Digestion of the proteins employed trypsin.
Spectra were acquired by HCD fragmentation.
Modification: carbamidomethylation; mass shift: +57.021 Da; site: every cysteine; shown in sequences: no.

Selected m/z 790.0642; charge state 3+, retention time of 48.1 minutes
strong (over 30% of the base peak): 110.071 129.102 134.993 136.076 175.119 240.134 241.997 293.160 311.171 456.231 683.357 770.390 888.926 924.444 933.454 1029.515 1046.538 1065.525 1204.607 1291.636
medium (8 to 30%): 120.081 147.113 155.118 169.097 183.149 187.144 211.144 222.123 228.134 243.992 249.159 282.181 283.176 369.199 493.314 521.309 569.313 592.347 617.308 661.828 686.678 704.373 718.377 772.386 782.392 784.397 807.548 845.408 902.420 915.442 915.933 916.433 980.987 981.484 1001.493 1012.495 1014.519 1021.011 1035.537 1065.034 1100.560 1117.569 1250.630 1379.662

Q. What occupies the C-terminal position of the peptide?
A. Residue: arginine (R).

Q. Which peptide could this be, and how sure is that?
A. (pyro)-QKAPLASFNHSSALYSNLSGHR
Reliability: 0.99

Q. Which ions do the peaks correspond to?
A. [(175.119, "y(1) +R"), (369.199, "y(3) +GH"), (456.231, "y(4) +S"), (569.313, "y(5) +L"), (683.357, "y(6) +N"), (770.390, "y(7) +S"), (933.454, "y(8) +Y"), (1046.538, "y(9) +L"), (1117.569, "y(10) +A"), (1204.607, "y(11) +S"), (1291.636, "y(12) +S"), (845.408, "y(15)++ +FNH"), (888.926, "y(16)++ +S"), (924.444, "y(17)++ +A"), (980.987, "y(18)++ +L"), (1029.515, "y(19)++ +P"), (686.678, "y(19)+++"), (1065.034, "y(20)++ +A"), (240.134, "b(2) +(pyro)-QK"), (311.171, "b(3) +A"), (521.309, "b(5) +PL"), (592.347, "b(6) +A"), (661.828, "b(13)++"), (718.377, "b(14)++ +L"), (915.442, "y(8)-H2O"), (916.433, "y(8)-NH3"), (1100.560, "y(10)-NH3"), (915.933, "y(17)-NH3++"), (222.123, "b(2)-H2O"), (293.160, "b(3)-H2O"), (617.308, "b(12)-H2O++"), (283.176, "a(3)"), (493.314, "a(5)"), (784.397, "parent-NH3+++"), (169.097, "int(AP)"), (183.149, "int(PL-CO)"), (211.144, "int(PL)"), (228.134, "int(NL)"), (282.181, "int(APL)"), (110.071, "immonium H"), (120.081, "immonium F"), (136.076, "immonium Y"), (981.484, "y(18)++ isotope")]